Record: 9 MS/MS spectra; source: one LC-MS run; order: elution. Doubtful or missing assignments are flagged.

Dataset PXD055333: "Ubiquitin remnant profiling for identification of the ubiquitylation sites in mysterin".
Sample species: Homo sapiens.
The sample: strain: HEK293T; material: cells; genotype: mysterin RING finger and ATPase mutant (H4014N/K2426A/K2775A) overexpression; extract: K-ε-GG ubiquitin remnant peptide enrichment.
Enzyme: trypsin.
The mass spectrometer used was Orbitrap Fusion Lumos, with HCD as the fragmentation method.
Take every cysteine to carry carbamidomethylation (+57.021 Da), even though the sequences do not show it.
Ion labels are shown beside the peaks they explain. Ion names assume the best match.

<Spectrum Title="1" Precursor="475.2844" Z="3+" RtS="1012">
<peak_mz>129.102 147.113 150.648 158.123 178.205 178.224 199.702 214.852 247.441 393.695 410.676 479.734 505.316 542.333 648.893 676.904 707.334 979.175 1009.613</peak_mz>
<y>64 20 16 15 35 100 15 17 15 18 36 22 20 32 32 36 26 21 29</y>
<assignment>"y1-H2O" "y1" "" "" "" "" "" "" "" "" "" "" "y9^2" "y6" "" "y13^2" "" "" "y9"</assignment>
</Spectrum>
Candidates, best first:
- AGGTKPK[+114.0429]KPVGAAK (confidence 45%)
- AGGTKPKK[+114.0429]PVGAAK (confidence 45%)
Localization is not certain.

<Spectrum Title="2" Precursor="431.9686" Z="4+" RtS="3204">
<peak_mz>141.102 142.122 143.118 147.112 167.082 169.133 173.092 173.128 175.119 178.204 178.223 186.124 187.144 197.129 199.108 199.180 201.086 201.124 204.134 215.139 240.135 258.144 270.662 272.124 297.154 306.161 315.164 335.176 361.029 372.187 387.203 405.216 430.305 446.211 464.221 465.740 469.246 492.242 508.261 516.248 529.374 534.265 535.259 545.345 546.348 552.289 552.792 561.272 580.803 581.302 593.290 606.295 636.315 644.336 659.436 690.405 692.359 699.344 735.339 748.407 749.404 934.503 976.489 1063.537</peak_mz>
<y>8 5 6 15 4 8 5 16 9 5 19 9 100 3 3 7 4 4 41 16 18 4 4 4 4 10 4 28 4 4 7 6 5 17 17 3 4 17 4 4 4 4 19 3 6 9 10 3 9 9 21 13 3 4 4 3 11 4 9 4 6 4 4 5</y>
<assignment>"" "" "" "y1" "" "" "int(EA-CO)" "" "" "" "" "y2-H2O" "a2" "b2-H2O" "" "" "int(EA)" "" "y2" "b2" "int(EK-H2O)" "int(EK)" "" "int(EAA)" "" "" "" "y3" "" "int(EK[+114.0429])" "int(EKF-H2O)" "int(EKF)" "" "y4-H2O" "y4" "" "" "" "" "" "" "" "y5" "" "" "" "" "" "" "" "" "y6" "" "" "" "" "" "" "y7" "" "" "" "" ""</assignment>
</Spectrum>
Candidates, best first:
- TIEKFEK[+114.0429]EAAEMGK (confidence 75%)
- TIEK[+114.0429]FEKEAAEMGK (confidence 25%)
Localization is not certain.

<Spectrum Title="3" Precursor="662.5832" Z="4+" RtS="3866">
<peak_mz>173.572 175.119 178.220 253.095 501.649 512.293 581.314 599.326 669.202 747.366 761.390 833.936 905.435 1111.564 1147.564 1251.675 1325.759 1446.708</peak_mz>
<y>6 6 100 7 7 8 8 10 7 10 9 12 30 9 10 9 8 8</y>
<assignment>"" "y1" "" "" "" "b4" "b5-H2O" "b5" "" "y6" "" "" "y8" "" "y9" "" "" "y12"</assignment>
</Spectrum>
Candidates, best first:
- RQVQSLTCEVDALK[+114.0429]GTNESLER (confidence 90%)

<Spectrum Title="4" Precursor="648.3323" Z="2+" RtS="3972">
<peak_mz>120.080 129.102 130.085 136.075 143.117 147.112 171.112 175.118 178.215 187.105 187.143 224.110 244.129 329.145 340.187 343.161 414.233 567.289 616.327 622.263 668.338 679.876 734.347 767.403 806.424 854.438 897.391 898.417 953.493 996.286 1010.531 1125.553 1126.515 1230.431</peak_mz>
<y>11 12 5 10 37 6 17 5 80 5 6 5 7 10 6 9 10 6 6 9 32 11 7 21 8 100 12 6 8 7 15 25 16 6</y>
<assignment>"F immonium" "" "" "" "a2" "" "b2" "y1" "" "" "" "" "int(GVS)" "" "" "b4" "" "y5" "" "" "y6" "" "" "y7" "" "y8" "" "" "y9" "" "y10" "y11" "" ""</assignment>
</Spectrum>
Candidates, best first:
- GIDGVSVTSFSAR (confidence 99%)

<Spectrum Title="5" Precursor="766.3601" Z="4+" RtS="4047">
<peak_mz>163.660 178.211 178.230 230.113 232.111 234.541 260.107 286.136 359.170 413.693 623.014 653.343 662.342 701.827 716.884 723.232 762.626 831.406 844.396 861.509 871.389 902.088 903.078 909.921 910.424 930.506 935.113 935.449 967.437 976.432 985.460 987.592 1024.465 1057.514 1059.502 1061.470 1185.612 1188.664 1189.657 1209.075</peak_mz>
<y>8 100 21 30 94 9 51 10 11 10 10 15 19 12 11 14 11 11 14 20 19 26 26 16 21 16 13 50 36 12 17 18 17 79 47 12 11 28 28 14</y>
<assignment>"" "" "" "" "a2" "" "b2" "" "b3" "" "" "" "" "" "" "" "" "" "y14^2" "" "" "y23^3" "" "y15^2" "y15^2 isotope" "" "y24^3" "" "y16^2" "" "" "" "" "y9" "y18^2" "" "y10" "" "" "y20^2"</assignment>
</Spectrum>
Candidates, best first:
- CVVSEAGK[+114.0429]ALDMSYDHKPEDEVELAR (confidence 90%)

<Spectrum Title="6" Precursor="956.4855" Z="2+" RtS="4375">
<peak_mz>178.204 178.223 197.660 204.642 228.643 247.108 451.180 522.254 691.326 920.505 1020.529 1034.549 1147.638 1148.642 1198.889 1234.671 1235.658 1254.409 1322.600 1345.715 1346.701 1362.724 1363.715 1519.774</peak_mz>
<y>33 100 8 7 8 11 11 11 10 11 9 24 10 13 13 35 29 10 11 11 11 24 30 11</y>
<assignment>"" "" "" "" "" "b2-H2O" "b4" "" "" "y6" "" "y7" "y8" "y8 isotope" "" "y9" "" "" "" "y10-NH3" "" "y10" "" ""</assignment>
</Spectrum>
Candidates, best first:
- YTEGVQSLNWTK[+114.0429]IMK (confidence 80%)
- YTEGVQSLNWTKIMK[+114.0429] (confidence 10%)
Localization is not certain.

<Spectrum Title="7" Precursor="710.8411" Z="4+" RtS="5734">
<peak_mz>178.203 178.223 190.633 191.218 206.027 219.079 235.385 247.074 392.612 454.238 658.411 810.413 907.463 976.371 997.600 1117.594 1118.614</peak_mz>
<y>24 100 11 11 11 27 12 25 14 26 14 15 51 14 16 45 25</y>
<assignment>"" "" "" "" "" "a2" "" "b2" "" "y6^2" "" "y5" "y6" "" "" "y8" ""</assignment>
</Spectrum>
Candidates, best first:
- DMMPTRFEDLMENLPLPEYTK[+114.0429]R (confidence 60%)
- none of these (confidence 40%)

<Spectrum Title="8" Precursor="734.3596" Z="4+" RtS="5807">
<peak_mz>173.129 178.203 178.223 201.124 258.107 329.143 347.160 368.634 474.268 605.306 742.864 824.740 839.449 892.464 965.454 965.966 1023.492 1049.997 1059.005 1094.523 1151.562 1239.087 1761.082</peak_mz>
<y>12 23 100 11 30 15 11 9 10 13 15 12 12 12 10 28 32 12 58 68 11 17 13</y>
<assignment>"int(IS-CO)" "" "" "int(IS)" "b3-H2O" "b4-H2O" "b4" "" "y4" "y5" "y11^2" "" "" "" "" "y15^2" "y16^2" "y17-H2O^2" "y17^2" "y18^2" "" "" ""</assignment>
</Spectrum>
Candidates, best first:
- SSTAISSIAADGEFLHELEEK[+114.0429]MEVAR (confidence 90%)

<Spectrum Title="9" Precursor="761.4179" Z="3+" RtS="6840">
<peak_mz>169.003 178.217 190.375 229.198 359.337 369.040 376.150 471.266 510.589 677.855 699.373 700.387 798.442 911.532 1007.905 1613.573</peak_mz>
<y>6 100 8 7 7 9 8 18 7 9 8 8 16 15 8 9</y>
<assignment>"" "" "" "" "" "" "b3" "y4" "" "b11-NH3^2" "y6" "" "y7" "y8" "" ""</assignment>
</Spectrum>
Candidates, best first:
- DPYALDLIDK[+114.0429]LLVLDPAQR (confidence 90%)